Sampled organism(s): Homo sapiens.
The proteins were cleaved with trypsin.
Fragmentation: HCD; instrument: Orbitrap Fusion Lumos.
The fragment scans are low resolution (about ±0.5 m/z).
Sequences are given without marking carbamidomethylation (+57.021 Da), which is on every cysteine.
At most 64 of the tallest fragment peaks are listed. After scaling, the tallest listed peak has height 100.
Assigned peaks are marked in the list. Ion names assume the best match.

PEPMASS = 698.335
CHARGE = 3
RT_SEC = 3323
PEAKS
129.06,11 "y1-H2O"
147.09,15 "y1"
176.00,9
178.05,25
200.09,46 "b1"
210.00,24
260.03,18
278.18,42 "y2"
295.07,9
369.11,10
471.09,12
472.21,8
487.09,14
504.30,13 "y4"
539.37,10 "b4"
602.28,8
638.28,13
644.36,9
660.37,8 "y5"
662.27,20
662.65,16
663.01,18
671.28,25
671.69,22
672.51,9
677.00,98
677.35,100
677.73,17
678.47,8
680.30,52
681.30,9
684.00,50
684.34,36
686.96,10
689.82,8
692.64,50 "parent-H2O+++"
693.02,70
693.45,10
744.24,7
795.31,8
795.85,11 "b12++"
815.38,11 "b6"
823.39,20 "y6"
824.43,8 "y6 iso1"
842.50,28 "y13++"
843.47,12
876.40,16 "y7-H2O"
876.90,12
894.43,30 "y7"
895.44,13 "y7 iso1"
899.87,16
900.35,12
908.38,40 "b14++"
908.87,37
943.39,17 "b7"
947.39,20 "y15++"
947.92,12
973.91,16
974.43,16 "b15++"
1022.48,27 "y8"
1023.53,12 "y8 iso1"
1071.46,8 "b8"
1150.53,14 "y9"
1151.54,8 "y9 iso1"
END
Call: (carb)-RPLEM(ox)EQQQAYRPEMK (moderate)